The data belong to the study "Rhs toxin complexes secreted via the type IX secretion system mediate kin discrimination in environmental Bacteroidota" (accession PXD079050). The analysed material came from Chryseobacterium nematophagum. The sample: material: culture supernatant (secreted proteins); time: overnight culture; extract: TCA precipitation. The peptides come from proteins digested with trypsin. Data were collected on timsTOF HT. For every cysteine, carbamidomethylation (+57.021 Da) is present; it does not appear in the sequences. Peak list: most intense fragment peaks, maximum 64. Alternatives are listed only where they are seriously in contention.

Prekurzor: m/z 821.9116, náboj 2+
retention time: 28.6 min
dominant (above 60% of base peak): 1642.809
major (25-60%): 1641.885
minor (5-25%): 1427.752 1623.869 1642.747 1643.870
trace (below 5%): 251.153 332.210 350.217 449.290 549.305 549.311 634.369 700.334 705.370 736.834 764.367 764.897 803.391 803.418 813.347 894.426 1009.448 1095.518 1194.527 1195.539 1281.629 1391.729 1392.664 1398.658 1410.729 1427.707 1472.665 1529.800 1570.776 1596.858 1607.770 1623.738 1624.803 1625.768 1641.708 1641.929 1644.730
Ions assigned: [(251.153, "b2"), (332.210, "b3-H2O"), (350.217, "b3"), (449.290, "b4"), (549.305, "y5"), (634.369, "b6"), (894.426, "y8"), (1009.448, "y9"), (1194.527, "y11"), (1195.539, "y11 isotope"), (1392.664, "y13"), (1642.809, "parent")]
Leading candidate: HLVVNADESEPGTFK, probable
PTMs: none | Calculated monoisotopic mass: 1641.7999 Da | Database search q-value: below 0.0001 | Residues whose order the peaks leave open: H1-L2, N5-A6, E8-E10, P11-K15